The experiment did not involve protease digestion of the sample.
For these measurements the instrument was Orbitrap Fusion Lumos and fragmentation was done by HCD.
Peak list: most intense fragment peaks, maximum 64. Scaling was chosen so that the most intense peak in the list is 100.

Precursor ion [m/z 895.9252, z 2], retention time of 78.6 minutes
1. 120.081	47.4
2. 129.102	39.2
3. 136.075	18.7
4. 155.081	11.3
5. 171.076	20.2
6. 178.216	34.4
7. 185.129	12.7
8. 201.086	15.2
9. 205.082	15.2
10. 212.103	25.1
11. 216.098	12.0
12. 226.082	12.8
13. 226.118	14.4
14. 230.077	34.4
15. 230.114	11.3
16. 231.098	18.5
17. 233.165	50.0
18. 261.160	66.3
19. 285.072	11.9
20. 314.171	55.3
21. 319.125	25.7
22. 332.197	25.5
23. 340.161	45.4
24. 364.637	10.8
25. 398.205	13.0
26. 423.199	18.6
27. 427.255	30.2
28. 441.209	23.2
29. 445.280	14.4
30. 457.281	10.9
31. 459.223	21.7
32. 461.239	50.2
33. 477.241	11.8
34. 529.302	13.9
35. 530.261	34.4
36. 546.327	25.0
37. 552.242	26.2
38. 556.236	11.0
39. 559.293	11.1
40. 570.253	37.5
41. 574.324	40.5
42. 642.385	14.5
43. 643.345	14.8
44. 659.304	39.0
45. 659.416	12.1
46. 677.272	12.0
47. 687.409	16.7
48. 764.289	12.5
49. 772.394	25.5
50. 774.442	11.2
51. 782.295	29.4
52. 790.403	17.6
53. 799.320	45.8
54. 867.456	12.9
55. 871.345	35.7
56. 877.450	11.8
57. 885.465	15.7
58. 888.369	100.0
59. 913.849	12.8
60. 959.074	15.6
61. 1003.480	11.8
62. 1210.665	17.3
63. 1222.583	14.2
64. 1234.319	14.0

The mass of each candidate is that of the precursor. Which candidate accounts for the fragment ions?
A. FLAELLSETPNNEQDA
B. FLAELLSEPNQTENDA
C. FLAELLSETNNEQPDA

Choice B (FLAELLSEPNQTENDA).

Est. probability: 99%
Ion assignments: imm. F at 120.081, y2 at 205.082, a2 at 233.165, b2 at 261.160, internal LAE at 314.171, y3 at 319.125, b3 at 332.197, internal PNQ at 340.161, internal LAEL at 427.255, internal PNQT at 441.209, b4 at 461.239, a5 at 546.327, internal PNQTE at 570.253, b5 at 574.324, a6 at 659.416, y6 at 677.272, b6 at 687.409, b7 at 774.442, y8-NH3 at 871.345, b8-H2O at 885.465, y8 at 888.369